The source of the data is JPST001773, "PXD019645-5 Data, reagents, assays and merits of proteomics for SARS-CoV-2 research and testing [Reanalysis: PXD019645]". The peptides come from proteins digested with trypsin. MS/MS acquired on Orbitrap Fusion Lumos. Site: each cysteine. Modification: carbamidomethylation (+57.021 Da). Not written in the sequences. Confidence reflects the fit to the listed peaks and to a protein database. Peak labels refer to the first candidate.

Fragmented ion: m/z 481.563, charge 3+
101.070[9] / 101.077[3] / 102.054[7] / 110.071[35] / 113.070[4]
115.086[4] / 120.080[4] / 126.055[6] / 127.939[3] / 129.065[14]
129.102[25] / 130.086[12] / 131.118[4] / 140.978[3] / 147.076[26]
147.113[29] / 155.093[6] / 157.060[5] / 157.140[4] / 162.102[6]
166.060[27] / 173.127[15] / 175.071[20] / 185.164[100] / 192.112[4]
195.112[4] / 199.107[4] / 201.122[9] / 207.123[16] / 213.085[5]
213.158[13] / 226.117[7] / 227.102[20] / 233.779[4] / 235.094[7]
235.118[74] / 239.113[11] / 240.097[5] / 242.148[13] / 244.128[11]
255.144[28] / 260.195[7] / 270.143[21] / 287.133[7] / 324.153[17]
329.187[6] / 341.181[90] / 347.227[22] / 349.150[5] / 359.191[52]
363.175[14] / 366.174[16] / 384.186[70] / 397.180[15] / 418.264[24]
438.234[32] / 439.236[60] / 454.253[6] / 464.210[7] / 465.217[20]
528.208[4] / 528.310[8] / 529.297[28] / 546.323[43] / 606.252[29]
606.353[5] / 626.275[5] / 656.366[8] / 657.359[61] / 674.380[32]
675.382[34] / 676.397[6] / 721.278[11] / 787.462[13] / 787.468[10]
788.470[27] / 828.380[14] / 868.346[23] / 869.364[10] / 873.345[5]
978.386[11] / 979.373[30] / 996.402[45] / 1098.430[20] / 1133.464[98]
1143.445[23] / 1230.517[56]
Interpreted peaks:
- 147.113: y1
- 359.191: y3
- 606.252: y5
- 721.278: y6
- 868.346: y7
- 996.402: y8
- 1133.464: y9
- 1230.517: y10
- 213.158: b2
- 129.102: y1-H2O
- 130.086: y1-NH3
- 244.128: y2-H2O
- 341.181: y3-H2O
- 978.386: y8-H2O
- 979.373: y8-NH3
- 185.164: a2
- 363.175: int(PHQ)
- 101.070: Q immonium
- 110.071: H immonium
- 120.080: F immonium
Proposed sequence: VIPHQFDSCPDK (99%)
Formula: C63H95N17O20S
Calculated monoisotopic mass: 1441.6660 Da
Matched intensity: 40%
Backbone bonds with an ion: 8 of 11
Neutral mass: 1441.667 Da
Order taken from the database: V1-I2, S8-C9, P10-D11